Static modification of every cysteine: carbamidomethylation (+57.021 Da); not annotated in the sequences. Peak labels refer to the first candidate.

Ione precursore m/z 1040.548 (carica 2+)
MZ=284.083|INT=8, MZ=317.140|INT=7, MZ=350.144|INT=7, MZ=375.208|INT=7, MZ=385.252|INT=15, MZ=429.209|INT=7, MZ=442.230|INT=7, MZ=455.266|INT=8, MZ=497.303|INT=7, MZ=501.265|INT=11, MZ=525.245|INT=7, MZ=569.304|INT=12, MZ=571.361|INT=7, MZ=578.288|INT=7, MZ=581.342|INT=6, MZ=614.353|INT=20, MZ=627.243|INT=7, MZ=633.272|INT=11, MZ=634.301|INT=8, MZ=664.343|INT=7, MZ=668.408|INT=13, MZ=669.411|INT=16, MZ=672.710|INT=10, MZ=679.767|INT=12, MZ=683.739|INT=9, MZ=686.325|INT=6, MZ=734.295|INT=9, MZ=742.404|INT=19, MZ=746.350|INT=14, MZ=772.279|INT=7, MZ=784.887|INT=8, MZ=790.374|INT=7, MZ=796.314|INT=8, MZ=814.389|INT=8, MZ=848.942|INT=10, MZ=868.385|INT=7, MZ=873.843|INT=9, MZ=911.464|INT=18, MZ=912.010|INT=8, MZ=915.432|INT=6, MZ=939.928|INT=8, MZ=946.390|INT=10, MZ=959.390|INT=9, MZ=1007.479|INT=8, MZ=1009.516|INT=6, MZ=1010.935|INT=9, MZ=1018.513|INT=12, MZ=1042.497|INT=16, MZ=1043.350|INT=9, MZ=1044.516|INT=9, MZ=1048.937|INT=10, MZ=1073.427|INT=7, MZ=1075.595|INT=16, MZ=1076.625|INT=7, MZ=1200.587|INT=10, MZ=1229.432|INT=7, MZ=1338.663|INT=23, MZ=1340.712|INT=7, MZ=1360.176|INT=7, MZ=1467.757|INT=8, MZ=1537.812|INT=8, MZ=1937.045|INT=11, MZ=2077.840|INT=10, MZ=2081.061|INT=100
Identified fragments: 385.252 -> b4 | 571.361 -> y5 | 614.353 -> b7 | 668.408 -> y6 | 742.404 -> b8 | 1537.812 -> y14
Possible peptides:
* ALLSSAAQPEDLESPSVPLR (90%)
Modifications: none
Formula: C90H150N24O32
Theoretical neutral mass: 2079.0848 Da
Backbone bonds with an ion: 6 of 19
From protein: Spatacsin (Spg11, Q3UHA3)
Location: 1919-1938
Protein's organism: Mus musculus
Neutral mass: 2079.081 Da
Residues whose order the peaks leave open: A1-S4, S5-A6, P9-S14, S16-R20

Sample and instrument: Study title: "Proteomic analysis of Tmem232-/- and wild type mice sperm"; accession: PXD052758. Species sampled: Mus musculus. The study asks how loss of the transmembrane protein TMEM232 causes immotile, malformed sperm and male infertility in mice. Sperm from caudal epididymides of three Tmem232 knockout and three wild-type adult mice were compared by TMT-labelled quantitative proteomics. Sample conditions: material: sperm from caudal epididymis; time: 8 weeks old; multiplexed genotypes: Tmem232 knockout and wild type. Proteins were proteolysed with trypsin. Source instrument: timsTOF Pro. The software merged each recognised isotope cluster into one peak at charge 1.